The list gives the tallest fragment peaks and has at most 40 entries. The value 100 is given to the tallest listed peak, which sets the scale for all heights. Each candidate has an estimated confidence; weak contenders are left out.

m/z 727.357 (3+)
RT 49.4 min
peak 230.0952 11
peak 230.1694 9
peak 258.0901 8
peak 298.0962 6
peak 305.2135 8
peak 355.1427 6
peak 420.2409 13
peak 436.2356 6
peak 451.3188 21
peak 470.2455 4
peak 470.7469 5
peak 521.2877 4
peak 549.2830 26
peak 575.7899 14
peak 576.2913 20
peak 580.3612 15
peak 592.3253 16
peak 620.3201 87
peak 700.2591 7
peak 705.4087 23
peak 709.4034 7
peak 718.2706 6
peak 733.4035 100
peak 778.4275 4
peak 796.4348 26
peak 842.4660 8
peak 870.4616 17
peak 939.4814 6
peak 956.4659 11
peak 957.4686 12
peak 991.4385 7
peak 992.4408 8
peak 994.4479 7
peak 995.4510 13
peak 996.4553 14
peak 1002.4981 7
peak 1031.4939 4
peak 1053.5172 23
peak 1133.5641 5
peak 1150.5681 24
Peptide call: (tmtpro)-DEAIHC(cam)PPC(cam)SEEK(tmtpro)
Confidence: high, 99%
Formula: C79[13C]14H148N20[15N]4O31S2
Monoisotopic mass: 2179.0535 Da
Share of listed intensity explained: 84%
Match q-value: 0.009
Source protein: Insulin-like growth factor-binding protein 4 (IGFBP4, P22692)
Location: 22-34
Species: Homo sapiens
Precursor neutral mass: 2179.049 Da
Stretches of unproven order: none
Peak labels: {"230.0952": "int. C(cam)P-CO", "258.0901": "int. C(cam)P", "298.0962": "int. HC(cam)", "305.2135": "whole tag", "355.1427": "int. C(cam)PP", "420.2409": "b1", "451.3188": "y1", "521.2877": "a2", "549.2830": "b2", "575.7899": "y7++", "576.2913": "y7++ iso1", "580.3612": "y2", "592.3253": "a3", "620.3201": "b3", "700.2591": "int. PPC(cam)SEE", "705.4087": "a4", "709.4034": "y3", "733.4035": "b4", "778.4275": "y4-H2O", "796.4348": "y4", "842.4660": "a5", "870.4616": "b5", "956.4659": "y5", "957.4686": "y5 iso1", "1053.5172": "y6", "1150.5681": "y7"}

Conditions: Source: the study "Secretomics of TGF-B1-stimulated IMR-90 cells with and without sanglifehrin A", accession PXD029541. Material from Homo sapiens was analysed. Recorded for this sample: strain: IMR-90; material: lung fibroblast culture supernatant (secretome); method: TMT multiplexed, Orbitrap Fusion Lumos; extract: tryptic peptides. The sample was digested using trypsin.